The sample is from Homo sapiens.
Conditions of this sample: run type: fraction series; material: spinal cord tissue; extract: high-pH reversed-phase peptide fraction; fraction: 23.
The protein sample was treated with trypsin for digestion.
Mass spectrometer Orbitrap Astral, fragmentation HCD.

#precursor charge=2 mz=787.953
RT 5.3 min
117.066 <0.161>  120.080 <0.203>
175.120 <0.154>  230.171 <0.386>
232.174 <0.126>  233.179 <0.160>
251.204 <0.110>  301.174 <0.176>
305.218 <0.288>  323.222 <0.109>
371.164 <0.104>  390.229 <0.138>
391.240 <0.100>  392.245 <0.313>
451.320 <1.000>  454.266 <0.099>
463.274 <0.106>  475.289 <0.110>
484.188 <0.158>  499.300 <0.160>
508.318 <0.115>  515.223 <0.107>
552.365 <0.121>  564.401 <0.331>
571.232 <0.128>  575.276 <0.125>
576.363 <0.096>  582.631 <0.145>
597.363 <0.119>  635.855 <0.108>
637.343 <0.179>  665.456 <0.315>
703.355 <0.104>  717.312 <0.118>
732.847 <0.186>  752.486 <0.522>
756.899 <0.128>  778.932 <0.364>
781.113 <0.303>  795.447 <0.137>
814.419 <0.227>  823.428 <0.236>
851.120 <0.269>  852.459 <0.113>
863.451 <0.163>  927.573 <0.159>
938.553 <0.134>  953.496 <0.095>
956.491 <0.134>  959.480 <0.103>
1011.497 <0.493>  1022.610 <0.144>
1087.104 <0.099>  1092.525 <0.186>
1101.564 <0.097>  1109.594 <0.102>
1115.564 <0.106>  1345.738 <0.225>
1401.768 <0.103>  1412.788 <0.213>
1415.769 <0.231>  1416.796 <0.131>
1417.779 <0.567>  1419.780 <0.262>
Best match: [TMTpro]-STGSWSTLK[TMTpro] 99%
Modified residues: a TMTpro tag on the N-terminus and a TMTpro tag on K9; Elemental formula: C58[13C]14H117N13[15N]4O21; Calculated mass: 1573.8961 Da; Bonds covered: 6 of 8; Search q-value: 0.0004; Residues the ladder does not order: T2-S4
Annotation: b(1)+ at 392.245 | y(1)+ at 451.320 | b(2)-H2O+ at 475.289 | y(2)+ at 564.401 | b(4)+ at 637.343 | y(3)+ at 665.456 | y(4)+ at 752.486 | b(5)+ at 823.428 | y(5)+ at 938.553 | b(7)+ at 1011.497